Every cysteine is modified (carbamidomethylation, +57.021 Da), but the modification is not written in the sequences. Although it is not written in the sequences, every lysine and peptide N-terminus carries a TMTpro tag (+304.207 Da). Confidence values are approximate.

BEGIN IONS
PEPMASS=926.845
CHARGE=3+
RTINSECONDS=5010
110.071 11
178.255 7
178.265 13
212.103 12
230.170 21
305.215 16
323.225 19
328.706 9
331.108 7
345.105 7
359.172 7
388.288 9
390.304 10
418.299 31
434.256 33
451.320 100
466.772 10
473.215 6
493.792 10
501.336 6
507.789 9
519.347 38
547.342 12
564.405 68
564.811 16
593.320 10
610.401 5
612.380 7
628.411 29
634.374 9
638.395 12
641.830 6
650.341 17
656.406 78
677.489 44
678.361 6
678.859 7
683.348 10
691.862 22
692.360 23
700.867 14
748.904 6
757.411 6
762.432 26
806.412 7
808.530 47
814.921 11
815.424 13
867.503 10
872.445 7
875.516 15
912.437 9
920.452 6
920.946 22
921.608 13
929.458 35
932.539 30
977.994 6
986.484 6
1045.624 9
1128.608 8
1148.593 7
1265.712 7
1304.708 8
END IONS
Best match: ITHPNFNGNTLDNDIMLIK - very high
Modified residues: only the fixed ones
Calculated monoisotopic mass: 2777.5031 Da
Backbone bonds with an ion: 16 of 18
Protein's organism: Sus scrofa
Observed mass: 2777.513 Da
Specificity: one end was not made by the enzyme
Stretches of unproven order: P4-N5, N13-D14
Fragment matches: {"imm(H)": 110.071, "PN internal": 212.103, "intact tag": 305.215, "b3 2+": 328.706, "DND internal": 345.105, "PNF internal": 359.172, "a1": 390.304, "b1": 418.299, "b5 2+": 434.256, "y1": 451.320, "PNFN internal": 473.215, "b2-H2O": 501.336, "b6 2+": 507.789, "b2": 519.347, "y2": 564.405, "b7 2+": 564.811, "b8 2+": 593.320, "a3": 628.411, "b3-H2O": 638.395, "b9-NH3 2+": 641.830, "b9 2+": 650.341, "b3": 656.406, "y3": 677.489, "b10-H2O 2+": 691.862, "b10-H2O 2+ M+1": 692.360, "b10 2+": 700.867, "b11 2+": 757.411, "b12-NH3 2+": 806.412, "y4": 808.530, "b12 2+": 814.921, "b12 2+ M+1": 815.424, "b5": 867.503, "b14-H2O 2+": 920.452, "b14-NH3 2+": 920.946, "y5": 921.608, "b14 2+": 929.458, "b7": 1128.608, "y8": 1265.712}

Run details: The origin of the sample is Mus musculus. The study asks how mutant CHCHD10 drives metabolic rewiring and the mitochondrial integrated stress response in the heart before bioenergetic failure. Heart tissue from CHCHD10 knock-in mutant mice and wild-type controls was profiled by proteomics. Recorded for this sample: material: heart. Cleaved with trypsin. MS/MS on Orbitrap Fusion Lumos, fragmentation by HCD.